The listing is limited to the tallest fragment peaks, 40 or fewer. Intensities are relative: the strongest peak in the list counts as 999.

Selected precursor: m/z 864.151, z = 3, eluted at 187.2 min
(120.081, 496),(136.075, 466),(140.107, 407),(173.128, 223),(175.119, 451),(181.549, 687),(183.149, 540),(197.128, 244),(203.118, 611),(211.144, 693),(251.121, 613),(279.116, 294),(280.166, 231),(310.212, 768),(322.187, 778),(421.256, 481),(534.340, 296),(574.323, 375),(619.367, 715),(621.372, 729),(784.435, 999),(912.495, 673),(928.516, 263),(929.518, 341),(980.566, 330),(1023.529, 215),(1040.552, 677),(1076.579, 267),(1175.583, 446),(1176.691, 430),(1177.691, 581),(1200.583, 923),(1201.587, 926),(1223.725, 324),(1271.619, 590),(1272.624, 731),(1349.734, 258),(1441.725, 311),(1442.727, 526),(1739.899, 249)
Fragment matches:
- y5+, 619.367
- y10+ iso1, 1177.691
- immonium F, 120.081
- immonium Y, 136.075
- y1+, 175.119
- y10+, 1176.691
- y8+, 980.566
- a2+, 173.128
Shortlist:
- ISSNPVAK(+56.03)IIYGDPVTFLPHLPR (25%)

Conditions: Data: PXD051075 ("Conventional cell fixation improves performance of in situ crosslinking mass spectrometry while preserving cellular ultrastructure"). The study's record names Escherichia coli and Homo sapiens. Conditions of this sample: strain: A549; material: cells; treatment: no fixation; dose: 1 mM labeling reagent; time: 30 min labeling; medium: Ham's F-12K with 10% FBS. Digestion was done with trypsin. Measured on Orbitrap Eclipse (HCD).